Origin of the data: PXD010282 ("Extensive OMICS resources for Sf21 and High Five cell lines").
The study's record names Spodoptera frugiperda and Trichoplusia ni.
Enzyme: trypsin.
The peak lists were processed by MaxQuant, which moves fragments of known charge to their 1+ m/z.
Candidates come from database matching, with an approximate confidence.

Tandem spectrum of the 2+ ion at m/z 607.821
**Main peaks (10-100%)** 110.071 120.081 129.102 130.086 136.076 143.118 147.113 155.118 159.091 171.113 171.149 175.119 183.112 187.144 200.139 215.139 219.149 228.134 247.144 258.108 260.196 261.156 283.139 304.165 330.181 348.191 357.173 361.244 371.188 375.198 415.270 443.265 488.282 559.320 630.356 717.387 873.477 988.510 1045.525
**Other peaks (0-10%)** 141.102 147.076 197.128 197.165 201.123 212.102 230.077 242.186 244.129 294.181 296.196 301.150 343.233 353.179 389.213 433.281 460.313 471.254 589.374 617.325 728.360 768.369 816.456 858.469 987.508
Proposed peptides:
  NIELQEINNK [99%]
Modifications: none; Calculated mass: 1213.6303 Da; Explained intensity: 25%; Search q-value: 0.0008; Precursor neutral mass: 1213.627 Da; Order not fixed by the main ion series: N1-I2, L4-Q5
Identified fragments:
129.102: y1-H2O
130.086: y1-NH3
147.113: y1
200.139: a2
228.134: b2
244.129: y2-NH3
261.156: y2
357.173: b3
375.198: y3
471.254: y4-NH3
488.282: y4
617.325: y5
728.360: y6-NH3
858.469: y7
987.508: y8